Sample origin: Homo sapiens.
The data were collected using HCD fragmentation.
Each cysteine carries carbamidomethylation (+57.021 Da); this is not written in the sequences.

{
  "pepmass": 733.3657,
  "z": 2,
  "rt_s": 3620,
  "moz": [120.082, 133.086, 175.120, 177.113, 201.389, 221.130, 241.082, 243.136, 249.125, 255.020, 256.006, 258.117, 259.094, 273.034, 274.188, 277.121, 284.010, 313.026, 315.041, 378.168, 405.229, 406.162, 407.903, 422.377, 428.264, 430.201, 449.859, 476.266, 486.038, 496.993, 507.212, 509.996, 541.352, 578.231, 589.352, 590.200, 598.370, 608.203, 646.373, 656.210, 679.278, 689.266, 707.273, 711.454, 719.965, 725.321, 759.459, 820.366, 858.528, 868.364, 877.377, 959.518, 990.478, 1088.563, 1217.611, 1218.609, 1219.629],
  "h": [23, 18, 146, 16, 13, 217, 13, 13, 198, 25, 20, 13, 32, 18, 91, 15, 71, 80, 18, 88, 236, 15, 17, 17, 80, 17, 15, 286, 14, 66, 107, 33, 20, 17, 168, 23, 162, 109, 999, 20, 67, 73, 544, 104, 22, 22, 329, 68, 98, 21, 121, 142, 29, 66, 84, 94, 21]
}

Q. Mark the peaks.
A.
* 175.120 = y1+ +R
* 274.188 = y2+ +V
* 405.229 = y3+ +M
* 476.266 = y4+ +A
* 589.352 = y5+ +L
* 646.373 = y6+ +G
* 759.459 = y7+ +L
* 858.528 = y8+ +V
* 608.203 = b4+
* 707.273 = b5+ +V
* 820.366 = b6+ +L
* 877.377 = b7+ +G
* 590.200 = b4-H2O+
* 689.266 = b5-H2O+
* 679.278 = a5+
* 241.082 = internal-EE-H2O
* 259.094 = internal-EE
* 120.082 = F immonium

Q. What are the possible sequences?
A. [+42.0106]-FEECVLGLAMVR, probability 0.99

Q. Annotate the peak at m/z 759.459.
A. Assignment for m/z 759.459: y7+, i.e. the last 7 residues (LGLAMVR), charge 1+.

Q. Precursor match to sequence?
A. The error is +4.3 ppm, given a calculated m/z of 733.3625.